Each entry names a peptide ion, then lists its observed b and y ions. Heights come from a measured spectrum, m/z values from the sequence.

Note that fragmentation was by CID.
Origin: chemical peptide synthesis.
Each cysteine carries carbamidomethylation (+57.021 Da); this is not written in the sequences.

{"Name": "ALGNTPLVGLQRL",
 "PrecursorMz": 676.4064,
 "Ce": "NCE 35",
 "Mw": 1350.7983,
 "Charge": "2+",
 "mz_array": [288.2030,356.1928,416.2616,448.2898,457.2405,498.8137,529.3456,554.2933,555.8351,584.3458,586.3671,610.8591,640.8879,667.3774,685.4355,766.4457,798.5196,823.4672,895.5724,936.5513,996.6201,1064.6099,1110.6630,1167.6844],
 "intensity_array": [5,3,10,6,16,2,5,1,2,14,51,14,3,30,15,13,2,2,100,5,10,3,1,5],
 "annotation": ["y_2+","b_4+","y_3+","y_8++","b_5+","y_9++","y_4+","b_6+","y_10++","y_11++","y_5+","b_12++","y_12++","b_7+","y_6+","b_8+","y_7+","b_9+","y_8+","b_10+","y_9+","b_11+","y_10+","y_11+"]}

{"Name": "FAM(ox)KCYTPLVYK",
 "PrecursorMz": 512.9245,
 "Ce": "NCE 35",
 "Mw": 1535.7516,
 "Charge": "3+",
 "mz_array": [219.1128,310.1761,327.6405,360.7182,366.1482,409.2445,442.2498,459.6960,494.2432,522.3286,564.7645,586.3126,614.2986,619.3813,654.2738,659.8303,695.3489,720.4291,817.3372,883.4924,918.3848],
 "intensity_array": [6,30,1,5,3,15,3,43,4,5,3,6,2,100,3,24,19,12,4,2,11],
 "annotation": ["b_2+","y_2+","b_5++","y_6++","b_3+","y_3+","y_7++","b_7++","b_4+","y_4+","b_9++","y_9++","b_10++","y_5+","b_5+","y_10++","y_11++","y_6+","b_6+","y_7+","b_7+"]}

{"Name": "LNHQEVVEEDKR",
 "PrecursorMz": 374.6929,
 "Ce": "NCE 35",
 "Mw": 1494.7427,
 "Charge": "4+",
 "mz_array": [152.1106,175.1190,183.1002,209.6241,259.1363,274.1454,292.1591,303.2139,311.6508,338.6667,361.1850,365.1932,388.2009,418.2408,423.5458,437.7351,461.5602,475.2405,493.2518,502.2564,539.7618,547.2834,566.2856,622.2944,676.3260],
 "intensity_array": [3,2,1,10,2,2,2,7,4,7,1,4,29,1,16,11,100,1,3,3,1,3,2,2,2],
 "annotation": ["y_2++","y_1+","b_3++","y_3++","y_6+++","y_4++","y_7+++","y_2+","b_5++","y_5++","b_6++","b_3+","y_6++","y_3+","y_10+++","y_7++","y_11+++","b_8++","b_4+","y_8++","b_9++","y_4+","y_9++","b_5+","y_5+"]}

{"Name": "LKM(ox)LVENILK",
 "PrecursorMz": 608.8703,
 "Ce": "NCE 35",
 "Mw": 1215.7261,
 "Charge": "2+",
 "mz_array": [242.1863,260.1969,365.7120,373.2809,389.2217,479.2755,487.3239,488.2808,502.3058,535.8176,552.3283,601.3742,616.3665,715.4349,730.4167,828.5189,844.4597,957.5438,975.5543,1070.6278],
 "intensity_array": [27,6,6,3,13,2,20,10,7,2,26,14,19,28,11,50,3,13,100,15],
 "annotation": ["b_2+","y_2+","b_6++","y_3+","b_3+","b_8++","y_4+","y_8++","b_4+","b_9++","y_9++","b_5+","y_5+","y_6+","b_6+","y_7+","b_7+","b_8+","y_8+","b_9+"]}

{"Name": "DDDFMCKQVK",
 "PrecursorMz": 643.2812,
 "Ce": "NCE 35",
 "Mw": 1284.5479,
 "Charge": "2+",
 "mz_array": [231.0612,246.1812,346.0881,374.2398,397.2066,470.7408,493.1565,502.3347,520.6942,528.2543,570.2285,585.7678,624.1970,662.3654,784.2277,793.4059,912.3226,940.4743,1040.3812,1055.5012,1139.4496],
 "intensity_array": [5,4,19,7,6,58,7,10,4,100,1,63,7,33,4,36,3,11,10,3,18],
 "annotation": ["b_2+","y_2+","b_3+","y_3+","y_6++","y_7++","b_4+","y_4+","b_8++","y_8++","b_9++","y_9++","b_5+","y_5+","b_6+","y_6+","b_7+","y_7+","b_8+","y_8+","b_9+"]}

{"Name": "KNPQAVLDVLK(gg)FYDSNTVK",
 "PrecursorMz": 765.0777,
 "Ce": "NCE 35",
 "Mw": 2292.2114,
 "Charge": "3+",
 "mz_array": [243.1452,246.1812,340.1979,347.2289,376.2267,413.7007,433.7402,461.2718,468.2565,483.2744,487.2349,539.2936,539.8164,548.3038,608.3038,638.3621,660.8853,663.3308,664.8459,714.3801,734.4196,751.4461,771.8936,815.9512,826.3941,828.4356,866.4730,873.4647,877.9698,913.4883,916.9807,965.5414,973.4625,974.0021,977.5176,1024.5260,1026.0441,1074.0602,1078.6255,1083.0656,1215.6005,1320.7634,1328.6844,1427.7529,1542.7799],
 "intensity_array": [6,1,2,3,1,2,3,5,5,5,2,7,7,25,47,26,18,33,22,14,14,10,5,12,56,10,24,15,9,6,7,28,100,48,7,3,37,15,38,62,17,1,5,2,1],
 "annotation": ["b_2+","y_2+","b_3+","y_3+","b_7++","y_7++","b_8++","y_4+","b_4+","b_9++","y_8++","b_5+","b_10++","y_5+","y_9++","b_6+","b_11++","y_6+","y_10++","y_11++","b_12++","b_7+","y_12++","b_13++","y_7+","y_13++","b_8+","b_14++","y_14++","y_15++","b_15++","b_9+","y_8+","b_16++","y_16++","b_17++","y_17++","b_18++","b_10+","y_18++","y_9+","b_11+","y_10+","y_11+","y_12+"]}

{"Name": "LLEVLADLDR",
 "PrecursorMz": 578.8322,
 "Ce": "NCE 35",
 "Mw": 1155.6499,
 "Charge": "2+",
 "mz_array": [175.1190,227.1754,290.1459,351.6927,356.2180,403.2299,455.2864,465.7482,518.2569,522.2902,568.3705,589.2940,639.4076,702.3781,754.4345,801.4465,867.5186,930.4891,982.5455,1043.5731],
 "intensity_array": [2,26,10,2,24,14,38,9,54,4,49,100,33,79,8,45,10,80,5,2],
 "annotation": ["y_1+","b_2+","y_2+","y_6++","b_3+","y_3+","b_4+","y_8++","y_4+","y_9++","b_5+","y_5+","b_6+","y_6+","b_7+","y_7+","b_8+","y_8+","b_9+","y_9+"]}

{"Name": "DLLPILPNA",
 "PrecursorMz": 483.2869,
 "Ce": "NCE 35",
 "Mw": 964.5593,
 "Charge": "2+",
 "mz_array": [229.1183,301.1506,342.2024,414.2347,439.2551,527.3188,552.3392,624.3715,665.4232,737.4556,762.4760,876.5189],
 "intensity_array": [32,59,46,26,9,1,24,100,71,17,2,3],
 "annotation": ["b_2+","y_3+","b_3+","y_4+","b_4+","y_5+","b_5+","y_6+","b_6+","y_7+","b_7+","b_8+"]}

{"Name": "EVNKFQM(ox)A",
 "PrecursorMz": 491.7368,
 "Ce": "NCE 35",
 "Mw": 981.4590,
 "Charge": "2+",
 "mz_array": [229.1183,237.0903,365.1489,373.6952,447.2129,471.2562,512.2173,618.3246,746.3832,754.3552,893.4186],
 "intensity_array": [5,23,20,5,100,12,13,19,30,2,2],
 "annotation": ["b_2+","y_2+","y_3+","b_6++","b_7++","b_4+","y_4+","b_5+","b_6+","y_6+","b_7+"]}

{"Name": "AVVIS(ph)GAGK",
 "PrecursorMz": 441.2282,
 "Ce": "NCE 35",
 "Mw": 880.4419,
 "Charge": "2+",
 "mz_array": [147.1128,171.1128,204.1343,270.1812,332.1928,356.1755,383.2653,405.7097,499.1912,612.2753,678.3222,711.3437,735.3437],
 "intensity_array": [2,36,2,17,4,32,11,3,15,33,2,100,1],
 "annotation": ["y_1+","b_2+","y_2+","b_3+","y_4+","y_7++","b_4+","y_8++","y_5+","y_6+","b_7+","y_7+","b_8+"]}

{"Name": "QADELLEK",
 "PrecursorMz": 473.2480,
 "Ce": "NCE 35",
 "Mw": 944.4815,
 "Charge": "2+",
 "mz_array": [147.1128,200.1030,276.1554,373.7002,389.2395,409.2187,444.1725,502.3235,631.3661,670.3406,746.3931,799.3832,817.4302],
 "intensity_array": [20,8,82,21,100,12,4,98,19,2,40,4,4],
 "annotation": ["y_1+","b_2+","y_2+","y_6++","y_3+","y_7++","b_4+","y_4+","y_5+","b_6+","y_6+","b_7+","y_7+"]}

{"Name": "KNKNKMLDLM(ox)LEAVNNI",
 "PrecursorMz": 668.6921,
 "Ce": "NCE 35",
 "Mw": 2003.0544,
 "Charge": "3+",
 "mz_array": [246.1448,360.1878,429.2549,459.2562,486.7684,530.2933,543.3104,613.3780,616.8281,659.3359,673.3702,737.8915,772.4199,773.4100,822.9442,857.5026,879.9657,881.4655,936.9871,938.4870],
 "intensity_array": [4,6,2,1,4,2,3,5,4,5,2,21,2,29,83,1,69,8,100,95],
 "annotation": ["y_2+","y_3+","b_7++","y_4+","b_8++","y_5+","b_9++","b_5+","b_10++","y_6+","b_11++","b_12++","y_7+","b_13++","b_14++","b_7+","b_15++","y_15++","b_16++","y_16++"]}

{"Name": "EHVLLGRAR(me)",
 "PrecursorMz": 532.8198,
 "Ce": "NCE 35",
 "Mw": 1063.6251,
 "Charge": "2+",
 "mz_array": [189.1346,237.1508,260.1717,267.1088,350.2348,366.1772,399.7690,416.2728,438.7561,468.2985,473.2943,479.2613,586.3784,592.3453,699.4624,798.5308,805.4679,876.5050,935.5897],
 "intensity_array": [6,2,2,16,3,23,8,3,1,100,12,9,11,5,13,8,2,8,7],
 "annotation": ["y_1+","y_4++","y_2+","b_2+","y_6++","b_3+","y_7++","y_3+","b_8++","y_8++","y_4+","b_4+","y_5+","b_5+","y_6+","y_7+","b_7+","b_8+","y_8+"]}